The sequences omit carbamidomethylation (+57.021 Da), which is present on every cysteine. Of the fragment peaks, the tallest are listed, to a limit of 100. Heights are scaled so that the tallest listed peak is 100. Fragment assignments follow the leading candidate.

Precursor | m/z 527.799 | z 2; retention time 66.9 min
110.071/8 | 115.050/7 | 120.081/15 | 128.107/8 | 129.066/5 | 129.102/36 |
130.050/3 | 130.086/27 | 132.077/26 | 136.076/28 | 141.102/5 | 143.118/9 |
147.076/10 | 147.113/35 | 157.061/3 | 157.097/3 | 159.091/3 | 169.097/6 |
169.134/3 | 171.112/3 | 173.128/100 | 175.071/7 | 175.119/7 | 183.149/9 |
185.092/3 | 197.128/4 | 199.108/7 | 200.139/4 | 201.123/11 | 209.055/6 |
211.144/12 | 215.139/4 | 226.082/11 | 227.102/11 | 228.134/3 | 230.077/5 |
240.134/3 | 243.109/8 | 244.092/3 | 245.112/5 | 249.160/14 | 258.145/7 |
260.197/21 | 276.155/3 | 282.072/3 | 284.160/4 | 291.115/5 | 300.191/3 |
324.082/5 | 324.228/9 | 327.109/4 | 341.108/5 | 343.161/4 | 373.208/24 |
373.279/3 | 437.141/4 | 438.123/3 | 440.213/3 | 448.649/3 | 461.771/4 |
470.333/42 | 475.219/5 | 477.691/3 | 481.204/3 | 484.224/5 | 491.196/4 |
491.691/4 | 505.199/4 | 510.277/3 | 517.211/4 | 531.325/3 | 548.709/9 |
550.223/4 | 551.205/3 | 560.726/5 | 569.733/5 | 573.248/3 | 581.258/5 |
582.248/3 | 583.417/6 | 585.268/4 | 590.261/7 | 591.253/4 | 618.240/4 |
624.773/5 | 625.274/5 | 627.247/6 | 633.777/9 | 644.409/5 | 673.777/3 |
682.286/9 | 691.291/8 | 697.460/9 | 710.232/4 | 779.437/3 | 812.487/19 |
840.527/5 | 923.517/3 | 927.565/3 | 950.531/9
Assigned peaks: 147.113 [y(1) +K]; 260.197 [y(2) +L]; 373.279 [y(3) +I]; 470.333 [y(4) +P]; 583.417 [y(5) +L]; 697.460 [y(6) +N]; 812.487 [y(7) +D]; 243.109 [b(2) +NQ]; 585.268 [b(5) +DNL]; 129.102 [y(1)-18]; 130.086 [y(1)-17]; 923.517 [y(8)-17]; 461.771 [y(8)-18^2]; 226.082 [b(2)-17]; 341.108 [b(3)-17]; 324.228 [internal-LPI]; 343.161 [internal-DNL]; 440.213 [internal-DNLP]
Proposed sequence: NQDNLPILK
Confidence: 0.99
Next best: nothing close
Modifications: none | Molecular formula: C46H79N13O15 | Calculated monoisotopic mass: 1053.5819 Da | Matched intensity: 30% | Backbone bonds with an ion: 7 of 8 | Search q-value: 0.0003 | Source protein: Sodium/potassium-transporting ATPase subunit alpha-1 (ATP1A1, Q08DA1) | Precursor neutral mass: 1053.583 Da | Cleavage: one end was not made by the enzyme | Stretches of unproven order: N1-Q2

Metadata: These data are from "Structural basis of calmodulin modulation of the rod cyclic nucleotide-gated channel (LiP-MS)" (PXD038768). Taxonomy: Bos taurus. Conditions of this sample: material: rod outer segment membranes. Proteolytic enzyme: trypsin. Spectra from Orbitrap Exploris 480, fragmentation method HCD.